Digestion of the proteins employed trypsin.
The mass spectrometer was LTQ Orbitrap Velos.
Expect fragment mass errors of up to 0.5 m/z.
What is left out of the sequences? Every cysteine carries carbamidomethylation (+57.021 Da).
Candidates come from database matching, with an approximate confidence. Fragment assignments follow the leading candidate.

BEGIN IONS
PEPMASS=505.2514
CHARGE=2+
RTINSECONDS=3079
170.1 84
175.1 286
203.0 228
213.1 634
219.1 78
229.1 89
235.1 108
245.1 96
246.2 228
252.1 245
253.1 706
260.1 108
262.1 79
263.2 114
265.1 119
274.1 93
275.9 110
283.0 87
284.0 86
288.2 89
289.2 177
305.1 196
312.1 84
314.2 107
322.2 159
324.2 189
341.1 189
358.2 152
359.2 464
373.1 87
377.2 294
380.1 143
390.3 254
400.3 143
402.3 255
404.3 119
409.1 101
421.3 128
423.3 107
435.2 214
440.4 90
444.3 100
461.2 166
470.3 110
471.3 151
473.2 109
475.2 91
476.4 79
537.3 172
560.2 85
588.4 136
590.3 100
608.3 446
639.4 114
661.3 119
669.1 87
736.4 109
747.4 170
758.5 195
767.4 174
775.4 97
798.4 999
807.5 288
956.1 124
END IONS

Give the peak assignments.
  289.2 y2+ +NR
  390.3 y3+ +T
  537.3 y4+ +F
  608.3 y5+ +A
  736.4 y6+ +Q
  807.5 y7+ +A
  404.3 y7++
  203.0 b2+ +AM
  274.1 b3+ +A
  402.3 b4+ +Q
  473.2 b5+ +A
  246.2 a3+
  175.1 y1+ or a2+

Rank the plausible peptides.
AMAQAFTNR
Estimated confidence: 99%